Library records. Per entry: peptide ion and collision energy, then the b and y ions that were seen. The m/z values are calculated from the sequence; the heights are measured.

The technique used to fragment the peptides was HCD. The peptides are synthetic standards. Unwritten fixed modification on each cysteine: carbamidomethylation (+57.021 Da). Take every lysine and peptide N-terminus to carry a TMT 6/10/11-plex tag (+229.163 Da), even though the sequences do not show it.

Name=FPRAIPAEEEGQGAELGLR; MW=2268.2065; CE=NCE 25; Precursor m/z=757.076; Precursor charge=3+
# m/z  rel_int  ion
175.119  0.360  y1
288.203  0.040  y2
315.700  0.130  b3^2
345.224  0.120  y3
351.218  0.060  b4^2
377.239  0.140  b1
407.760  0.290  b5^2
450.749  0.030  y9^2
456.287  0.060  b6^2
458.309  0.580  y4
491.805  0.060  b7^2
515.270  0.040  y10^2
556.327  0.640  b8^2
579.791  0.020  y11^2
587.351  0.110  y5
620.848  0.520  b9^2
658.388  0.120  y6
685.369  1.000  b10^2
713.880  0.250  b11^2
715.410  0.520  y7
728.357  0.270  y14^2
777.909  0.480  b12^2
806.420  0.220  b13^2
814.514  0.120  b5
841.939  0.180  b14^2
843.468  0.110  y8
900.490  0.550  y9
906.460  0.990  b15^2
946.995  0.280  y18^2
963.002  0.240  b16^2
991.513  0.270  b17^2
1029.532  0.290  y10
1048.055  0.290  b18^2
1111.646  0.040  b8
1158.575  0.270  y11
1240.689  0.040  b9
1287.618  0.060  y12
1358.655  0.040  y13
1369.731  0.040  b10
1455.707  0.170  y14

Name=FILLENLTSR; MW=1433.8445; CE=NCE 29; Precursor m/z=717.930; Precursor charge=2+
# m/z  rel_int  ion
175.119  0.440  y1
262.151  0.090  y2
363.199  0.080  y3
377.239  1.000  b1
476.283  0.080  y4
490.323  0.740  b2
590.326  0.820  y5
603.407  0.580  b3
716.491  0.490  b4
719.368  0.350  y6
832.452  0.460  y7
845.533  0.680  b5
945.536  0.830  y8
959.576  0.290  b6
1058.620  0.840  y9
1072.660  0.270  b7
1173.708  0.200  b8
1260.740  0.100  b9

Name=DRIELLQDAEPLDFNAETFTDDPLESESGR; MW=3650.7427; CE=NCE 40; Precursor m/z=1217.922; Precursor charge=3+
# m/z  rel_int  ion
175.119  0.060  y1
232.140  0.030  y2
251.153  0.010  b2^2
319.172  0.120  y3
345.197  0.050  b1
372.216  0.070  b4^2
428.758  0.020  b5^2
485.300  0.040  b6^2
501.298  0.040  b2
535.247  0.180  y5
549.329  0.080  b7^2
606.843  0.510  b8^2
642.361  0.120  b9^2
664.290  0.060  y6
706.883  0.180  b10^2
743.425  0.080  b4
755.409  0.060  b11^2
777.374  0.030  y7
811.951  0.010  b12^2
869.465  0.120  b13^2
874.427  1.000  y8
969.593  0.060  b6
989.453  0.110  y9
1000.020  0.020  b15^2
1097.652  0.040  b7
1104.480  0.040  y10
1205.528  0.060  y11
1212.679  0.230  b8
1283.716  0.050  b9
1352.596  0.040  y12
1412.758  0.150  b10
1453.644  0.040  y13
1582.687  0.020  y14
1653.724  0.010  y15
1737.922  0.030  b13

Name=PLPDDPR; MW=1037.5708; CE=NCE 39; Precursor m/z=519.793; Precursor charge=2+
# m/z  rel_int  ion
175.119  0.370  y1
272.172  1.000  y2
327.223  0.020  b1
440.307  0.150  b2
652.387  0.080  b4
767.414  0.180  b5

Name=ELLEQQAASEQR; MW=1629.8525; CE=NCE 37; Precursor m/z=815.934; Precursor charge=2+
# m/z  rel_int  ion
175.119  0.450  y1
303.178  0.750  y2
359.213  1.000  b1
432.220  0.050  y3
472.297  0.730  b2
519.252  0.110  y4
585.381  0.580  b3
590.289  0.130  y5
661.326  0.170  y6
714.424  0.570  b4
789.385  0.140  y7
842.482  0.320  b5
917.444  0.300  y8
970.541  0.260  b6
1041.578  0.180  b7
1046.486  0.260  y9
1112.615  0.110  b8
1159.570  0.240  y10
1199.647  0.050  b9
1272.654  0.260  y11
1328.690  0.050  b10

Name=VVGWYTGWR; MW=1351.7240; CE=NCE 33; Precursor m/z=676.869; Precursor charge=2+
# m/z  rel_int  ion
175.119  0.610  y1
329.239  1.000  b1
361.198  0.030  y2
418.220  0.080  y3
428.307  0.450  b2
485.328  0.210  b3
519.267  0.060  y4
671.408  0.380  b4
682.331  0.130  y5
834.471  0.200  b5
868.410  0.050  y6
925.432  0.320  y7
935.519  0.120  b6
992.540  0.190  b7
1024.500  0.430  y8
1178.620  0.060  b8

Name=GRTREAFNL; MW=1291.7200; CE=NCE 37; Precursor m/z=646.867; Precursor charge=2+
# m/z  rel_int  ion
132.102  0.070  y1
246.145  0.170  y2
287.192  0.080  b1
350.724  0.480  b4^2
415.246  0.230  b5^2
443.293  0.130  b2
450.764  0.180  b6^2
503.775  0.060  y8^2
524.298  0.470  b7^2
544.340  0.050  b3
581.320  1.000  b8^2
749.394  0.070  y6
850.442  0.140  y7

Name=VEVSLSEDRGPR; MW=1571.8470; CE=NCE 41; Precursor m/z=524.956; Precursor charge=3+
# m/z  rel_int  ion
175.119  0.340  y1
243.151  0.920  y4^2
272.172  0.100  y2
300.664  0.570  y5^2
329.193  0.480  y3
329.239  0.300  b1
365.186  0.020  y6^2
408.702  0.060  y7^2
458.281  1.000  b2
465.244  0.070  y8^2
485.294  0.240  y4
508.760  0.070  y9^2
557.350  0.640  b3
600.321  0.010  y5
622.815  0.270  y11^2
644.382  0.850  b4
651.349  0.040  b10^2
699.875  0.130  b11^2
729.364  0.010  y6
816.396  0.060  y7
844.498  0.080  b6
929.480  0.020  y8
973.540  0.030  b7
1016.512  0.050  y9
1088.567  0.110  b8
1115.580  0.010  y10
1244.623  0.010  y11

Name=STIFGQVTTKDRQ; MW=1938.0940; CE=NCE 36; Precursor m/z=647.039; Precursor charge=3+
# m/z  rel_int  ion
303.178  1.000  y2
317.202  0.167  b1
418.250  0.167  b2
531.334  0.667  b3
631.357  0.167  y9^2
678.402  0.333  b4
704.891  0.167  y10^2
735.424  0.167  b5
761.456  0.167  b10^2
811.957  0.167  y12^2
818.969  0.500  b11^2
863.482  0.500  b6
977.558  0.167  y6

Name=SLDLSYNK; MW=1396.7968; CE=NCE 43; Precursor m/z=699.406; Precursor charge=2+
# m/z  rel_int  ion
317.202  0.550  b1
376.276  0.310  y1
430.286  0.160  b2
490.319  0.220  y2
545.313  1.000  b3
653.382  0.120  y3
658.397  0.170  b4
740.414  0.150  y4
745.429  0.190  b5
853.498  0.140  y5
908.493  0.040  b6
968.525  0.050  y6
1022.536  0.040  b7
1081.609  0.020  y7

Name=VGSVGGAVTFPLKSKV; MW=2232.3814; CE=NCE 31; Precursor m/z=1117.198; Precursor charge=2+
# m/z  rel_int  ion
329.239  0.510  b1
386.260  0.150  b2
473.292  0.340  b3
475.344  0.120  y2
562.376  0.290  y3
572.361  0.580  b4
629.382  0.220  b5
686.403  0.180  b6
689.447  0.100  y8^2
738.981  0.080  y9^2
757.441  0.430  b7
774.500  0.030  y10^2
803.011  0.060  y11^2
831.521  0.140  y12^2
836.514  0.270  b13^2
856.509  0.570  b8
880.030  0.120  b14^2
881.056  0.070  y13^2
919.634  0.200  y4
924.572  0.050  y14^2
953.082  0.320  y15^2
957.557  0.400  b9
1032.718  0.050  y5
1058.658  0.510  b15^2
1104.625  0.460  b10
1129.771  1.000  y6
1276.839  0.250  y7
1314.762  0.070  b12
1377.887  0.340  y8
1476.955  0.130  y9
1547.993  0.050  y10
1605.014  0.040  y11
1662.035  0.270  y12
1761.104  0.030  y13
1905.157  0.060  y15

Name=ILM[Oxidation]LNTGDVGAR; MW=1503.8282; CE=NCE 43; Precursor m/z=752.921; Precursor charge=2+
# m/z  rel_int  ion
175.119  0.420  y1
246.156  0.040  y2
303.178  0.100  y3
343.254  0.610  b1
402.246  1.000  y4
456.338  0.300  b2
517.273  0.030  y5
574.294  0.080  y6
603.374  0.040  b3
675.342  0.040  y7
789.385  0.030  y8
902.469  0.040  y9

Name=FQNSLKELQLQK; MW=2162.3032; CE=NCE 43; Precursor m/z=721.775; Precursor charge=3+
# m/z  rel_int  ion
376.276  1.000  y1
377.239  0.730  b1
504.334  0.600  y2
505.297  0.410  b2
588.861  0.250  b6^2
617.418  0.470  y3
619.340  0.350  b3
653.382  0.540  b7^2
672.934  0.060  y7^2
706.372  0.390  b4
709.924  0.190  b8^2
729.476  0.080  y8^2
745.477  0.240  y4
772.992  0.050  y9^2
773.953  0.270  b9^2
819.456  0.240  b5
830.014  0.050  y10^2
830.495  0.080  b10^2
858.561  0.190  y5
894.043  0.040  y11^2
894.525  0.070  b11^2
987.604  0.140  y6
1176.714  0.040  b6
1305.757  0.040  b7
1418.841  0.020  b8